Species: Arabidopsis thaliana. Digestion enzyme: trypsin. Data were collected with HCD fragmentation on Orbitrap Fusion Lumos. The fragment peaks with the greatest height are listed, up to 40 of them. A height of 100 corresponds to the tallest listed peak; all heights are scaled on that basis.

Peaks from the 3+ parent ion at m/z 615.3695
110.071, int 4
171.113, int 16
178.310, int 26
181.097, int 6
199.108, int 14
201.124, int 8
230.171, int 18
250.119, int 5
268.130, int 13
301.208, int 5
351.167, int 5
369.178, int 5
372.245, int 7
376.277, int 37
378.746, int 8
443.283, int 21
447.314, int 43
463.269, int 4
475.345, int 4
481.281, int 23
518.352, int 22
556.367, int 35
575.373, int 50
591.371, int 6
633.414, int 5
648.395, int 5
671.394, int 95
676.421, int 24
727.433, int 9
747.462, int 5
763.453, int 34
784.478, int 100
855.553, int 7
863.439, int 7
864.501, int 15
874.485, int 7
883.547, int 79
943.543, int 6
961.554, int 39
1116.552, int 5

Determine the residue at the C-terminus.
Lysine, K.

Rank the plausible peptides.
[TMT6plex]-AAALN[Deamidated]IVPTSTGAAK[TMT6plex] [99%]

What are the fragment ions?
376.28 y1, 447.31 y2, 518.35 y3, 575.37 y4, 676.42 y5, 763.45 y6, 864.50 y7, 961.55 y8, 481.28 y8++, 301.21 b1, 372.25 b2, 443.28 b3, 556.37 b4, 671.39 b5, 784.48 b6, 883.55 b7, 943.54 y8-H2O, 855.55 a7, 171.11 int(PT-CO), 181.10 int(PT-H2O), 199.11 int(PT), 230.17 tag ion